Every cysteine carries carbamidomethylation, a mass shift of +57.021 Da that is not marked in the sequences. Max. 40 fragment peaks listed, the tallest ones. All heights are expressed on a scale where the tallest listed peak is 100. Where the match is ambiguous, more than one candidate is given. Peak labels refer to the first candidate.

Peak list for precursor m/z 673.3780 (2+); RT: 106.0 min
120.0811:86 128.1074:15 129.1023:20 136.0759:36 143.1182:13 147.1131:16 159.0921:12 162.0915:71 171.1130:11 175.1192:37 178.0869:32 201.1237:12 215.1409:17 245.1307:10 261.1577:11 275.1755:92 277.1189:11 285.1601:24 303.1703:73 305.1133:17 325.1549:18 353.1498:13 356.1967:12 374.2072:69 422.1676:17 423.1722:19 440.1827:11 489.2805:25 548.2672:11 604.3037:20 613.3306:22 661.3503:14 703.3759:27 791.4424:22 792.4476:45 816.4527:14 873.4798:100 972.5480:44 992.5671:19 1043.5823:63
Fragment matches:
* 175.12 = y1 +R
* 489.28 = y4 +NTV
* 604.30 = y5 +D
* 703.38 = y6 +V
* 816.45 = y7 +L
* 873.48 = y8 +G
* 972.55 = y9 +V
* 1043.58 = y10 +A
* 303.17 = b2 +(ac)-FL
* 374.21 = b3 +A
* 285.16 = b2-18
* 356.20 = b3-18
* 162.09 = a1
* 275.18 = a2
* 143.12 = internal-AV-28
* 171.11 = internal-AV
* 201.12 = internal-TV
* 120.08 = F immonium
Possible sequences:
1. (ac)-FLAVGLVDNTVR | 0.70
Precursor neutral mass: 1344.741 Da

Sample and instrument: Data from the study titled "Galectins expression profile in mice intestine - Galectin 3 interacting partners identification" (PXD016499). The biological source of the sample is Mus musculus. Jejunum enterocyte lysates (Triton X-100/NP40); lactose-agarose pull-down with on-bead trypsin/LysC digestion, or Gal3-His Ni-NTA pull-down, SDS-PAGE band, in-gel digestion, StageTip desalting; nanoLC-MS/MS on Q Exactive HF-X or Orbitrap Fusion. The sample: strain: C57BL/6; material: jejunum enterocytes. Digestion: trypsin. Which fragmentation method? HCD.